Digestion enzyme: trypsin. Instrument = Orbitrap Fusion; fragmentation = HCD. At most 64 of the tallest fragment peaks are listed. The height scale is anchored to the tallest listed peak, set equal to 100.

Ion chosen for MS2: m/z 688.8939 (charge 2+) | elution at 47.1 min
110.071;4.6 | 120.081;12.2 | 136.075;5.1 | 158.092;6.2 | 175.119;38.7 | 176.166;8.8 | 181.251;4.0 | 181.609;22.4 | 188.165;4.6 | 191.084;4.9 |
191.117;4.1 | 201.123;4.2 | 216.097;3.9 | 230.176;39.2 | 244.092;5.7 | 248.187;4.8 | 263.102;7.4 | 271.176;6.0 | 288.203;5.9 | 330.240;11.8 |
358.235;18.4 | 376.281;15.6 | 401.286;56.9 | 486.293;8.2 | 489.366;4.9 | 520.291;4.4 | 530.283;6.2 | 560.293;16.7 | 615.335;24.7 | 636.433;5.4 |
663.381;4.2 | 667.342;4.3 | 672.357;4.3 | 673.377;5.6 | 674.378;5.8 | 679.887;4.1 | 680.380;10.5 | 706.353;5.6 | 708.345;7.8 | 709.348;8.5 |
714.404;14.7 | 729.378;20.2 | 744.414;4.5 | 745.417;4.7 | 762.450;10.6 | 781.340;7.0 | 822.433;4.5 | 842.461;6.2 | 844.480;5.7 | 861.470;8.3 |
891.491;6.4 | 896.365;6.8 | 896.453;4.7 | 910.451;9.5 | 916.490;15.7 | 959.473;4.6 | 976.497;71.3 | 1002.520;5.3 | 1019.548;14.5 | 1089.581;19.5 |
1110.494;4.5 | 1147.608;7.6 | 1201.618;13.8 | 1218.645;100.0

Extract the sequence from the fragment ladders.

Neutral mass 1375.773 Da (precursor m/z 688.8939, 2+).

y ions in order from the C-terminus, measured from water plus a proton (19.018):
y1 175.119: +156.101 = R
y2 288.203: +113.084 = L/I
y3 401.286: +113.083 = L/I
y5 663.381: +262.095 = maybe D + F, or M + M; order not shown
y6 762.450: +99.069 = V
y7 891.491: +129.041 = E
y8 1019.548: +128.057 = Q
Mass difference, last y ion to MH+: 357.23 = Q with the terminal +229.16

Starting from a proton (1.007), the b series reads from the N-terminus:
b1 358.235: +357.228 = Q with the terminal +229.16
b2 486.293: +128.058 = Q
b3 615.335: +129.042 = E
b4 714.404: +99.069 = V
b5 861.470: +147.066 = F
b6 976.497: +115.027 = D
b7 1089.581: +113.084 = L/I
Gap between the last b ion and the whole peptide (MH+, less water): 269.19 = maybe L/I + R; order not shown

Sequence matched: (+229.16)-QQEVFDLIR (theoretical mass 1375.766 Da). Telling L from I takes more than these masses.

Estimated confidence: 99%
Annotated peaks: imm(F) 120.081, y1-NH3 158.092, y1 175.119, internal FD 263.102, y2-NH3 271.176, y2 288.203, a1 330.240, b1 358.235, y3 401.286, b2 486.293, b3 615.335, y5 663.381, precursor-H2O²⁺ 679.887, precursor-NH3²⁺ 680.380, b4 714.404, y6-NH3 745.417, y6 762.450, b5 861.470, y7 891.491, b6-NH3 959.473, b6 976.497, y8-NH3 1002.520, y8 1019.548, b7 1089.581